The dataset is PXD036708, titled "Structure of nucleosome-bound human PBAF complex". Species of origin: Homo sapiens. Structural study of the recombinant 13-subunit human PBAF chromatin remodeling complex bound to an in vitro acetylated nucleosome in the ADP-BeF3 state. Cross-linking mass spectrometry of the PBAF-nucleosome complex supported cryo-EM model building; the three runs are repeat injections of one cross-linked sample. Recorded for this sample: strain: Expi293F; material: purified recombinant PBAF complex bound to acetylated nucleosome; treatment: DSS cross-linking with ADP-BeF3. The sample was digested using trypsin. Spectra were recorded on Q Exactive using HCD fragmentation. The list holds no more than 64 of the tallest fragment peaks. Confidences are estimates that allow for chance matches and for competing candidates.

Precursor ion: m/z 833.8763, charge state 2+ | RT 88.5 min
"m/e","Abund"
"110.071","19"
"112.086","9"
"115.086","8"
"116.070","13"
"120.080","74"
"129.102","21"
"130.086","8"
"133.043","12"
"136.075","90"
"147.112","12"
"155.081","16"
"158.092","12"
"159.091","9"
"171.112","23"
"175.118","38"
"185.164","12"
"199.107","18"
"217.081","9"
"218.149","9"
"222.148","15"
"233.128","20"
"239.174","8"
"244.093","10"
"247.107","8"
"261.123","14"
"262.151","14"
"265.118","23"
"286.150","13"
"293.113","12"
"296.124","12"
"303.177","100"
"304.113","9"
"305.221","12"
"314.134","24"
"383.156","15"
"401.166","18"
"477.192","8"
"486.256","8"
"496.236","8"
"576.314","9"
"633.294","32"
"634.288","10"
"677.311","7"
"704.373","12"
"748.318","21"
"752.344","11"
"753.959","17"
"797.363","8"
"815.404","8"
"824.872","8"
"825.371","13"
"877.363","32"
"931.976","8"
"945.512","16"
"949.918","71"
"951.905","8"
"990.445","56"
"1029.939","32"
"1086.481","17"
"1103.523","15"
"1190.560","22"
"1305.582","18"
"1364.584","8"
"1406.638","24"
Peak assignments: 175.118 y(1) | 303.177 y(2) | 633.294 y(5) | 748.318 y(6) | 877.363 y(7) | 990.445 y(8) | 1103.523 y(9) | 1190.560 y(10) | 1305.582 y(11) | 1406.638 y(12) | 752.344 y(13) 2+ | 261.123 b(2) | 477.192 b(4) | 677.311 b(6) | 1364.584 b(12) | 158.092 y(1)-NH3 | 286.150 y(2)-NH3 | 233.128 a(2) | 824.872 prec-H2O 2+ | 825.371 prec-NH3 2+ | 171.112 int PT-CO | 199.107 int PT | 217.081 int TD | 244.093 int DQ | 296.124 int PTD-H2O | 304.113 int TDS | 314.134 int PTD | 401.166 int PTDS | 112.086 imm R-NH3 | 136.075 imm Y
Suggested sequence: YPTDSILEDQSDQR (99%)
Chemical formula: C69H107N19O29
Calculated mass: 1665.7482 Da
Precursor mass error: -6.1 ppm
Share of listed intensity explained: 56%
Bond coverage: 11 of 13
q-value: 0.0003
Protein's organism: Homo sapiens